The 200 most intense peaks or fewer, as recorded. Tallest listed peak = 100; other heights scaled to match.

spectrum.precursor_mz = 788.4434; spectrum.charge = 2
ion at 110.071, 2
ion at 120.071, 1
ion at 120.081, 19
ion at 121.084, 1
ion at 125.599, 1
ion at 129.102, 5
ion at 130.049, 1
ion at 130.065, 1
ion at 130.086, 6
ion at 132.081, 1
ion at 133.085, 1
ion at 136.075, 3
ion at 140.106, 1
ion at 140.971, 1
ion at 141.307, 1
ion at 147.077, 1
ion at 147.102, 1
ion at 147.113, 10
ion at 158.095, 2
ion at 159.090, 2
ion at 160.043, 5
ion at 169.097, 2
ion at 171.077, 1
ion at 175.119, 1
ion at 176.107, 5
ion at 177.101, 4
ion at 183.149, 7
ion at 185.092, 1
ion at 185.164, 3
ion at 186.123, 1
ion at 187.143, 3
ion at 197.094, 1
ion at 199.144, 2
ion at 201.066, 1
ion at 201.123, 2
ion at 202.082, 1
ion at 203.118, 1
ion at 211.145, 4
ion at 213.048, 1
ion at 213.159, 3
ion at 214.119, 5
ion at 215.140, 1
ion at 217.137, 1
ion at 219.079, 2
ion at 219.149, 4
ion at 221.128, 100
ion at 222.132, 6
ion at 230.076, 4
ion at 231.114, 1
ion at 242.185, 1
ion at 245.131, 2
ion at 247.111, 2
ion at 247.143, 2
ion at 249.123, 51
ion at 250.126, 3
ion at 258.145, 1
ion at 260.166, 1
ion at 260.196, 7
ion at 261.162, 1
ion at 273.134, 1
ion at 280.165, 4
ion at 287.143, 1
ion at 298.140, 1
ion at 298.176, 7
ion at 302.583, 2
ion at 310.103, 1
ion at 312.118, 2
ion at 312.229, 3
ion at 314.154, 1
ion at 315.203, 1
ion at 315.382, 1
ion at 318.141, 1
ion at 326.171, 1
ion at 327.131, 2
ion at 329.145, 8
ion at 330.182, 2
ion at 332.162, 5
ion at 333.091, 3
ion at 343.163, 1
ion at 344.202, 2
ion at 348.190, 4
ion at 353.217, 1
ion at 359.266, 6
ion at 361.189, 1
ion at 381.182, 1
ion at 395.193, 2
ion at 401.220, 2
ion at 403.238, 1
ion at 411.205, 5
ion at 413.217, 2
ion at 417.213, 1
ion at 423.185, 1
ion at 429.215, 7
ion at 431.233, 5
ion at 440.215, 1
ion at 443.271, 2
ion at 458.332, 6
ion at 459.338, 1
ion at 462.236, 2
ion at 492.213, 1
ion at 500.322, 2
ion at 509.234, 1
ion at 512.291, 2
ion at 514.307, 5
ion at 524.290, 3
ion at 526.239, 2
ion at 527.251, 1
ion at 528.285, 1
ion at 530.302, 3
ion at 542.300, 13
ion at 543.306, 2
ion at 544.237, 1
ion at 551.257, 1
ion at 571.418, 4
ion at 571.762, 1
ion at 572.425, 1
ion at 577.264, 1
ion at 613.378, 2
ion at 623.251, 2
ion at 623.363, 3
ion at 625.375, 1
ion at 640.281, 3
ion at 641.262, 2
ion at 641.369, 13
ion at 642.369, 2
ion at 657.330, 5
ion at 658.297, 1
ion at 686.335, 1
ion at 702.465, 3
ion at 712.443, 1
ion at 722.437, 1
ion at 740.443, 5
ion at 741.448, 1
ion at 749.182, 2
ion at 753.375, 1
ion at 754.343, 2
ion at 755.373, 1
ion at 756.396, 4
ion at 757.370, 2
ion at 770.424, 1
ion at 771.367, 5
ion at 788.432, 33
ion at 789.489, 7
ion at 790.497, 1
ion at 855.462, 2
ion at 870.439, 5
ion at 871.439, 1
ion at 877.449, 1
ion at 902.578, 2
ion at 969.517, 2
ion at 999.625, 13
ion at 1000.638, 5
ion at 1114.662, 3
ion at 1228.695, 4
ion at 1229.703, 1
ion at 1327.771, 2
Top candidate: TFVNDPLSMLVVIK
Confidence in the match: almost certain, 99%
Modifications: none
Precursor error: -1.2 ppm
Backbone bonds with an ion: 11 of 13
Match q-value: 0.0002
From protein: Hydroxymethyldihydropterin pyrophosphokinase-dihydropteroate synthase (PF3D7_0810800, Q8IAU3)
Residues: 172-185
Protein's organism: Plasmodium falciparum
Observed mass: 1574.872 Da
Order not shown by the fragments: T1-F2, L7-S8
Assignments: {"120.081": "imm. F", "121.084": "imm. F M+1", "129.102": "y1-H2O", "130.086": "y1-NH3", "147.113": "y1", "183.149": "int(PL-CO)", "185.164": "int(LV-CO)", "186.123": "int(VN-CO)", "199.144": "int(VV)", "201.123": "int(LS)", "202.082": "int(ND-CO)", "211.145": "int(PL)", "213.159": "int(LV)", "214.119": "int(VN)", "217.137": "int(ML-CO)", "219.079": "int(SM)", "219.149": "int(FV-CO)", "221.128": "a2", "222.132": "a2 M+1", "230.076": "int(ND)", "231.114": "b2-H2O", "242.185": "y2-H2O", "245.131": "int(ML)", "247.143": "int(FV)", "249.123": "b2", "250.126": "b2 M+1", "260.196": "y2", "280.165": "int(PLS-H2O)", "298.176": "int(PLS)", "312.229": "int(LVV)", "314.154": "int(LSM-H2O)", "326.171": "int(DPL)", "327.131": "int(NDP)", "329.145": "int(VND)", "330.182": "b3-H2O", "332.162": "int(LSM)", "344.202": "int(MLV)", "348.190": "b3", "359.266": "y3", "361.189": "int(FVN)", "429.215": "int(PLSM)", "431.233": "int(SMLV)", "440.215": "int(NDPL)", "443.271": "y8-NH3(2+)", "458.332": "y4", "459.338": "y4 M+1", "462.236": "b4", "500.322": "y9(2+)", "542.300": "int(PLSML)", "543.306": "int(PLSML) M+1", "571.418": "y5", "572.425": "y5 M+1", "577.264": "b5", "641.369": "int(PLSMLV)", "642.369": "int(PLSMLV) M+1", "702.465": "y6", "902.578": "y8", "999.625": "y9", "1114.662": "y10", "1228.695": "y11", "1229.703": "y11 M+1", "1327.771": "y12"}

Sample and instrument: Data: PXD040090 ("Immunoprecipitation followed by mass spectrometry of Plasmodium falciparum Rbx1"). Organism: Plasmodium falciparum 3D7. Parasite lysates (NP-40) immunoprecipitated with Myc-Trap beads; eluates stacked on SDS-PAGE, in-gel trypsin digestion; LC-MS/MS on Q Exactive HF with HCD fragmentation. The sample: genotype: episomal PfRbx1-myc expression; treatment: Myc-Trap immunoprecipitation; extract: anti-Myc immunoprecipitate eluate. The enzyme used for digestion was trypsin. Recorded with HCD fragmentation (instrument: Q Exactive HF).